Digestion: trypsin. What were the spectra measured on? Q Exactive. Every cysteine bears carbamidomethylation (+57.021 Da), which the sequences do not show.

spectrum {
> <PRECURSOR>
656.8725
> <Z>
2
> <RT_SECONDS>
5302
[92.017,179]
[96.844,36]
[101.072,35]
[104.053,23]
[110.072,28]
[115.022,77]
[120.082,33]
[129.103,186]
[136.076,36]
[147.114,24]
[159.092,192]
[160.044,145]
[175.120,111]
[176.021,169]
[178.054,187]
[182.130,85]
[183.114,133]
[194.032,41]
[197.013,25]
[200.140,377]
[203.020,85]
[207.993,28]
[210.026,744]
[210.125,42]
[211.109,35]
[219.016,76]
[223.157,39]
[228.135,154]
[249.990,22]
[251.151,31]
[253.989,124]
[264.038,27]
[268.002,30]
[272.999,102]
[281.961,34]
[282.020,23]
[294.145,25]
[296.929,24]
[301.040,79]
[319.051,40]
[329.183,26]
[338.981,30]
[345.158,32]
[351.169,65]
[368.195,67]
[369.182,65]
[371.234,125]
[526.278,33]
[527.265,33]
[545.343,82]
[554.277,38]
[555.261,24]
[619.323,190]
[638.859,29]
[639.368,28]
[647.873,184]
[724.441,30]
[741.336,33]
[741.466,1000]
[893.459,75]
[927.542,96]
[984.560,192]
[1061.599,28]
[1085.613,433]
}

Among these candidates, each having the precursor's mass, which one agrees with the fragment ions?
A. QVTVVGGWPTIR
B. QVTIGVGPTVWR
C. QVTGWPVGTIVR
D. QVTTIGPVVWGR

Answer C: QVTGWPVGTIVR.

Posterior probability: 99%
Identified fragments: a1 (101.072) | W immonium (159.092) | y1 (175.120) | a2 (200.140) | b2-H2O (210.125) | b2-NH3 (211.109) | b2 (228.135) | b3 (329.183) | internal TGW (345.158) | b4-H2O (368.195) | b4-NH3 (369.182) | y7 2+ (371.234) | y5 (545.343) | b5-H2O (554.277) | b5-NH3 (555.261) | parent-H2O 2+ (647.873) | y7-NH3 (724.441) | y7 (741.466) | y8 (927.542) | y9 (984.560) | y10 (1085.613)